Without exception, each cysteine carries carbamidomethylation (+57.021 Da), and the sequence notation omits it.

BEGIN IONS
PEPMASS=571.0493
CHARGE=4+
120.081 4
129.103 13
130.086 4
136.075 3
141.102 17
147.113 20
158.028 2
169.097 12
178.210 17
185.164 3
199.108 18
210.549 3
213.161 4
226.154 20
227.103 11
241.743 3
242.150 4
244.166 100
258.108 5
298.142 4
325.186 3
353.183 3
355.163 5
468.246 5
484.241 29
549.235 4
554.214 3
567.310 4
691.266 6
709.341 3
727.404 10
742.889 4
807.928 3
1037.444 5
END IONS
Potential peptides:
- APEGAIVLLHACAHNPTGIDPK, highly likely
Calculated mass: 2280.1685 Da
Precursor mass error: -0.2 ppm
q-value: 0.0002
Protein's organism: Trichoplusia ni
Observed mass: 2280.168 Da
Identified fragments: 129.10 = y1-H2O | 130.09 = y1-NH3 | 141.10 = a2 | 147.11 = y1 | 169.10 = b2 | 185.16 = int(IV-CO) | 199.11 = int(PT) | 213.16 = int(IV) | 226.15 = y2-H2O | 227.10 = int(PE) | 242.15 = int(GAI) | 244.17 = y2 | 258.11 = int(EGA) | 298.14 = b3 | 355.16 = b4 | 468.25 = int(PEGAI) | 484.24 = int(PTGID) | 709.34 = y13++ | 727.40 = y7

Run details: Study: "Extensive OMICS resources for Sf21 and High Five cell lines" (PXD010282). The study covers Spodoptera frugiperda and Trichoplusia ni. The digest was prepared with trypsin. The software merged each recognised isotope cluster into one peak at charge 1.